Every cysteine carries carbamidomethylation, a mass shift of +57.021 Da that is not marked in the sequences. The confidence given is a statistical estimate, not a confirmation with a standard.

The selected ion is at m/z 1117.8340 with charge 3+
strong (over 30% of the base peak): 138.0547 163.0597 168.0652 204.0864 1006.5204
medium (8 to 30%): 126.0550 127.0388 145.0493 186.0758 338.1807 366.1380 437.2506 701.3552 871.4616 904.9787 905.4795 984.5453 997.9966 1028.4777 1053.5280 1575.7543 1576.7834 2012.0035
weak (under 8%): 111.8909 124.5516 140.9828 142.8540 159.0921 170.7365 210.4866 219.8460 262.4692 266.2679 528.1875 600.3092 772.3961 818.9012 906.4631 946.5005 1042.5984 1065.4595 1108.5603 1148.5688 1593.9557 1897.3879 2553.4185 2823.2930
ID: LSHVYTAVIYSN[Glycan:HexNAc2Hex7]NTVK at M+2
Estimated confidence: strong
Lower-ranked matches: none
Modifications: an N-glycan of composition HexNAc2Hex7 on N12; Elemental formula: C140H225N23O70; Calculated monoisotopic mass: 3348.4754 Da; Explained intensity: 57%; Bonds covered: 7 of 15; Measured neutral mass: 3350.480 Da (M+2 peak); Stretches of unproven order: L1-H3, Y10-K16
Peak annotations:
204.0864: oxonium HexNAc
1006.5204: Y1++
138.0547: oxonium HexNAc fragment
168.0652: oxonium HexNAc-2H2O
905.4795: Y0++ M+1
366.1380: oxonium HexHexNAc
437.2506: b4
186.0758: oxonium HexNAc-H2O
871.4616: b8
984.5453: b9
904.9787: Y0++
338.1807: b3
701.3552: b6
2012.0035: Y1
600.3092: b5
528.1875: oxonium Hex2HexNAc
772.3961: b7

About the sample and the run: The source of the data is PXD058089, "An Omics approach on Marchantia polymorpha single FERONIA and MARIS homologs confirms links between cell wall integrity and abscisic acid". The sample was prepared from Marchantia polymorpha. Sample conditions: run type: fraction series; material: thallus with rhizoids; pooled conditions: Tak-1, Tak-2, Mpfer-1, Mpmri-1; extract: strong cation exchange fractionation; fraction: SCX fraction 7. The peptides result from digestion with trypsin. Spectra from Q Exactive Plus, fragmentation method HCD.